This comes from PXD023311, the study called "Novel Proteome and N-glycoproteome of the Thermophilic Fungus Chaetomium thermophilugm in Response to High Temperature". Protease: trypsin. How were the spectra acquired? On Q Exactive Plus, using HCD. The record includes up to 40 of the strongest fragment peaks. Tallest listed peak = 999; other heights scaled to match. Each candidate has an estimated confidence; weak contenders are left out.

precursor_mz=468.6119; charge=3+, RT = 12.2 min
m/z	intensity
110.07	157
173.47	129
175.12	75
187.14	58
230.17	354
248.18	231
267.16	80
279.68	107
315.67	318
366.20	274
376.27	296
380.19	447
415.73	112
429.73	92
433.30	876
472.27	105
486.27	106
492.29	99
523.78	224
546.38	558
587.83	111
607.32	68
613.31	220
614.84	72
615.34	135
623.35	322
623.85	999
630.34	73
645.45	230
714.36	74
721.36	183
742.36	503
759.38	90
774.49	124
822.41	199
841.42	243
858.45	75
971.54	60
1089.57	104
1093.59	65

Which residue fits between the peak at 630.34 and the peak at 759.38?
The gap amounts to 129.04; the matching residue is glutamate (E) at residue mass 129.04.

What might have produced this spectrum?
(tmt)-ERDEVLGK(tmt)
ID confidence: 0.98

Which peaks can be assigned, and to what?
ion	m/z
y2	433.30
y3	546.38
b4-NH3	742.36
b4(2+)	380.19
whole tag	230.17
b3(2+)	315.67
y1	376.27
b5-NH3	841.42
y4	645.45
b3-NH3	613.31
y5	774.49
b6(2+)	486.27
b5(2+)	429.73
b4	759.38
b5	858.45
b3	630.34
b6	971.54

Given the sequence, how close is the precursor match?
We calculate m/z 468.6135, so the error is -3.3 ppm.

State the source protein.
Mediator of RNA polymerase II transcription subunit 21 (CTHT_0029550, G0S8E0, Chaetomium thermophilum), residues 119 to 126.

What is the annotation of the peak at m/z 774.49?
The signal at m/z 774.49 is annotated y5: the last 5 residues (EVLGK), charge 1+.